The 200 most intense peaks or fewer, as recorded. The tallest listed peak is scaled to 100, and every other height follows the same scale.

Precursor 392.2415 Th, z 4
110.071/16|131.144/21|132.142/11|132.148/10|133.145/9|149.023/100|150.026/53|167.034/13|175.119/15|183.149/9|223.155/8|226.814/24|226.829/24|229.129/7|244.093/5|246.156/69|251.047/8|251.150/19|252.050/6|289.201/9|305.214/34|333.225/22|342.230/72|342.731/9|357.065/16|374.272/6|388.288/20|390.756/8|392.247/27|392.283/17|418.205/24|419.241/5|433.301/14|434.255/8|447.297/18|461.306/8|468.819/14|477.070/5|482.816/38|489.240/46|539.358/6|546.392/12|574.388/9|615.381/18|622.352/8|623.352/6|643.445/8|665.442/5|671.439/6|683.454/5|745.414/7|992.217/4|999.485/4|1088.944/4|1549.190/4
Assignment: HLK[+304.2071]PIALAGDAR (confidence 99%)
Chemical formula: C64[13C]7H121N19[15N]2O18
Calculated mass: 1564.9374 Da
Precursor mass error: -0.3 ppm
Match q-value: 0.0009
Precursor neutral mass: 1564.937 Da
Annotated peaks: 175.119: y1 | 246.156: y2 | 418.205: y4 | 489.240: y5 | 251.150: b2 | 683.454: b3 | 342.230: b3++ | 447.297: b5++ | 482.816: b6++ | 539.358: b7++ | 229.129: y2-NH3 | 665.442: b3-H2O | 333.225: b3-H2O++ | 223.155: a2 | 244.093: AGD internal | 546.392: LK[+304.2071] internal | 643.445: LK[+304.2071]P internal | 110.071: imm(H) | 305.214: cleaved tag | 131.144: reporter ion | 132.142: reporter ion | 132.148: reporter ion | 133.145: reporter ion | 342.731: b3++ iso1

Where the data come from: Protease: trypsin. For these measurements the instrument was Orbitrap Fusion Lumos.